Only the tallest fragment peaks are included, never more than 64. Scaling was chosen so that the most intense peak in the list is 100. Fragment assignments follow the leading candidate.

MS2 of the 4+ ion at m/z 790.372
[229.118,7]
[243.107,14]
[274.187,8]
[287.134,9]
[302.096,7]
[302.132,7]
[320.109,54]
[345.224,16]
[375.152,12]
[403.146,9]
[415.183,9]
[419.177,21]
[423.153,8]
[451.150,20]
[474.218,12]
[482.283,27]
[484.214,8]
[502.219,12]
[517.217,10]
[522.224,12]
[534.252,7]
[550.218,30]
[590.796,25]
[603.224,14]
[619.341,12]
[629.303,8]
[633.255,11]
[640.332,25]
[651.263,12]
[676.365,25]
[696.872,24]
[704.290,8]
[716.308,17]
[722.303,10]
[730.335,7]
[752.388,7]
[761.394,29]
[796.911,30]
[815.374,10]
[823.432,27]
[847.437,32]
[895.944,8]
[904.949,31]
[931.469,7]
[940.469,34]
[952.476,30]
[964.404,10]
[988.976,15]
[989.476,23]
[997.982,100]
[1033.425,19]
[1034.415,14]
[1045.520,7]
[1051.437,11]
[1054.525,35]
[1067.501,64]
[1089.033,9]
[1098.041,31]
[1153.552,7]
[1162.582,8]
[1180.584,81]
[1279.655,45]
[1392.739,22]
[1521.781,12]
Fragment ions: ID internal = 229.118, NQ internal = 243.107, y2 = 274.187, TAN internal = 287.134, b3-H2O = 302.096, TAE internal = 302.132, b3 = 320.109, y3 = 345.224, DADT internal = 403.146, IDAD internal = 415.183, GMMV internal = 419.177, a4 = 423.153, b4 = 451.150, y4 = 482.283, a5 = 522.224, y9++ = 534.252, b5 = 550.218, y10++ = 590.796, y5 = 619.341, b6-H2O = 633.255, y11++ = 640.332, b6 = 651.263, y6 = 676.365, y12++ = 696.872, b7-H2O = 704.290, b7 = 722.303, y13-H2O++ = 752.388, y13++ = 761.394, y14++ = 796.911, y7 = 823.432, y15++ = 847.437, y16-H2O++ = 895.944, y16++ = 904.949, y17-H2O++ = 931.469, y17++ = 940.469, y8 = 952.476, b9 = 964.404, y18-H2O++ = 988.976, y18-NH3++ = 989.476, y18++ = 997.982, b10-H2O = 1033.425, b10-NH3 = 1034.415, y19-H2O++ = 1045.520, b10 = 1051.437, y19++ = 1054.525, y9 = 1067.501, y20-H2O++ = 1089.033, y20++ = 1098.041, y21-NH3++ = 1153.552, y10-H2O = 1162.582, y10 = 1180.584, y11 = 1279.655, y12 = 1392.739, y13 = 1521.781
Proposed peptides: {"MGMMVTANQSIDADTAELVIDEFGHHAVR": "very strong"}
Modified residues: none
Chemical formula: C133H212N38O45S3
Share of listed intensity explained: 91%
Cleavages seen: 24 of 28
Protein match: Translation initiation factor IF-2 (infB, A1B587)
Species: Paracoccus denitrificans
Neutral mass: 3157.459 Da
Residues the ladder does not order: M1-M3, N8-Q9, V28-R29

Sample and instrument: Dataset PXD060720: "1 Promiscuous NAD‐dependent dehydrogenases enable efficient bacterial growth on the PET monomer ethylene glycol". The sample derives from Paracoccus denitrificans SD1. Experimental condition: material: cells. Peptides were generated by digestion with trypsin. Acquisition: HCD on Orbitrap Exploris 480.